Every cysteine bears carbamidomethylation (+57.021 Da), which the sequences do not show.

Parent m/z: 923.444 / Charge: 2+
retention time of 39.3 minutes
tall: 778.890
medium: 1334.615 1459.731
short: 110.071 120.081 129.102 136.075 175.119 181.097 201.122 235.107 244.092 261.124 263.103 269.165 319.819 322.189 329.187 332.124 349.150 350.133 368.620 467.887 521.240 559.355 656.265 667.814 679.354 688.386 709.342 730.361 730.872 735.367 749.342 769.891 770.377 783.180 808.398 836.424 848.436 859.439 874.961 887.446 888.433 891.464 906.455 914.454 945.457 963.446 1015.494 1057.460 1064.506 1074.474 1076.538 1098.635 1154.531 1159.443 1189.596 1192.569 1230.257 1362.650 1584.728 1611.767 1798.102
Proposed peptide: MGTPPGLQTDCEALLSR (prob. 99%)
Precursor neutral mass: 1844.873 Da
Order not shown by the fragments: M1-T3, G6-L7, A13-L15
Peak labels: 175.119 = y1 | 559.355 = y5 | 688.386 = y6 | 848.436 = y7 | 963.446 = y8 | 1064.506 = y9 | 1192.569 = y10 | 1362.650 = y12 | 1459.731 = y13 | 730.361 = y13 2+ | 778.890 = y14 2+ | 1584.728 = b15 | 945.457 = y8-H2O | 769.891 = y14-H2O 2+ | 770.377 = y14-NH3 2+ | 914.454 = precursor-H2O 2+ | 201.122 = int LS

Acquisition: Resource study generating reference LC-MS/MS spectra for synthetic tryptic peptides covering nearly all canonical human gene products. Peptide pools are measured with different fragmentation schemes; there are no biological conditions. MS2 fragmentation method: HCD. The peptides are synthetic standards.